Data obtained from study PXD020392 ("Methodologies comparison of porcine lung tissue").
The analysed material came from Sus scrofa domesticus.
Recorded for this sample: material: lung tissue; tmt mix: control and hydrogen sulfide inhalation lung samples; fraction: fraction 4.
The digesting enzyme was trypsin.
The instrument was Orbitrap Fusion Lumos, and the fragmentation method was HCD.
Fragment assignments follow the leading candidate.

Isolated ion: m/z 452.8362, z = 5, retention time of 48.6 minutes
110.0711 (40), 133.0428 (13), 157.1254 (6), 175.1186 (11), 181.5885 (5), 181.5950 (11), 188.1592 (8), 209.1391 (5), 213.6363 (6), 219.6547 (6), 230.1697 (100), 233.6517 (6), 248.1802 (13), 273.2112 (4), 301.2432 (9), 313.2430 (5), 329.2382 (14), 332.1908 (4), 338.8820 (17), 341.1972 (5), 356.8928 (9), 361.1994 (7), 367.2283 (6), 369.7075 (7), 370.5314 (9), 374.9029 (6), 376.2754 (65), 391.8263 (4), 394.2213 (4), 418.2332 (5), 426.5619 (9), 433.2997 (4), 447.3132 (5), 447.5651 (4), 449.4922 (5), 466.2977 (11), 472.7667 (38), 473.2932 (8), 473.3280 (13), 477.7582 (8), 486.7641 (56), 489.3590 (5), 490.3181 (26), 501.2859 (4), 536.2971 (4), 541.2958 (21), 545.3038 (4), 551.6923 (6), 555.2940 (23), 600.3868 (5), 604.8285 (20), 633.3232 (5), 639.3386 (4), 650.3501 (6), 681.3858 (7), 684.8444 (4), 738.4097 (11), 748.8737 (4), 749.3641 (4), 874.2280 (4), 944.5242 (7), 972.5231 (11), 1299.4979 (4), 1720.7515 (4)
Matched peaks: 376.2754 (y1); 490.3181 (y2); 650.3501 (y3); 329.2382 (b1); 466.2977 (b2); 233.6517 (b2^2); 681.3858 (b4); 341.1972 (b4^2); 738.4097 (b5); 369.7075 (b5^2); 418.2332 (b6^2); 972.5231 (b7); 486.7641 (b7^2); 555.2940 (b8^2); 370.5314 (b8^3); 604.8285 (b9^2); 684.8444 (b10^2); 749.3641 (b11^2); 473.2932 (y2-NH3); 633.3232 (y3-NH3); 332.1908 (b4-H2O^2); 477.7582 (b7-H2O^2); 301.2432 (a1); 944.5242 (a7); 110.0711 (immonium H); 133.0428 (immonium C(cam)); 230.1697 (whole tag)
Peptide: [+229.1629]-VHSQGPHHVC[+57.0215]ELC[+57.0215]NK[+229.1629], 0.99
Mods: a TMT 6/10/11-plex tag on the N-terminus, carbamidomethylation on C10, carbamidomethylation on C13 and a TMT 6/10/11-plex tag on K15 | Formula: C90[13C]8H156N28[15N]2O27S2 | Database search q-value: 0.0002 | Neutral mass: 2259.145 Da | Residues the ladder does not order: S3-Q4